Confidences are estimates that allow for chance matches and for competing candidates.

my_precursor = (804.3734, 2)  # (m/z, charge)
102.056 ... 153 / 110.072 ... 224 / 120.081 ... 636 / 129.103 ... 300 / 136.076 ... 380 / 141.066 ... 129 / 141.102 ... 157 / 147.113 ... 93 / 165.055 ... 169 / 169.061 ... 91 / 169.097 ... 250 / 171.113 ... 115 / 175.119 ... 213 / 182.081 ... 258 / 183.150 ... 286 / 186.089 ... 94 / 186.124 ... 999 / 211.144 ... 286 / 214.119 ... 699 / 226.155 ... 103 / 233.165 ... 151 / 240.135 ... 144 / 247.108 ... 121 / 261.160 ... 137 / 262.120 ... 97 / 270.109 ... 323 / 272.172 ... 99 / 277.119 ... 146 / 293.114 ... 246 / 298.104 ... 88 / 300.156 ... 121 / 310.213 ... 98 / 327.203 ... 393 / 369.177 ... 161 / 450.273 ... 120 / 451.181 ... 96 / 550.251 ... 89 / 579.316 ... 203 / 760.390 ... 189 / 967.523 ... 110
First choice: NVLFEFPLVS(ph)AEY
Confidence: very strong, 99%
Other possibilities: nothing close
Molecular formula: C74H107N14O24P
Mass error: +0.1 ppm
Intensity explained: 60%
Backbone bonds with an ion: 3 of 12
Taxon: Neurospora crassa
Neutral mass: 1606.732 Da
Explained peaks:
102.056	imm E
120.081	imm F
136.076	imm Y
182.081	y1+
183.150	int PL-CO
186.124	a2+
211.144	int PL
214.119	b2+
233.165	int LF-CO
261.160	int LF
277.119	int FE
293.114	y2-H2O+
310.213	int PLV
327.203	b3+
451.181	y4-H3PO4+
550.251	y5-H3PO4+
760.390	y7-H3PO4+

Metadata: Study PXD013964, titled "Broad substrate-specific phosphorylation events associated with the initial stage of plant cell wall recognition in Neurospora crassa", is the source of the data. The sample originates from Neurospora crassa. The sample: strain: FGSC 2489; genotype: wild type; medium: Vogel's salts, pre-grown on 2% sucrose; treatment: glucomannodextrins; dose: 2 mM; time: 2 minute; extract: IMAC phosphopeptide enrichment. Digestion enzyme: trypsin. Spectra were acquired on Q Exactive.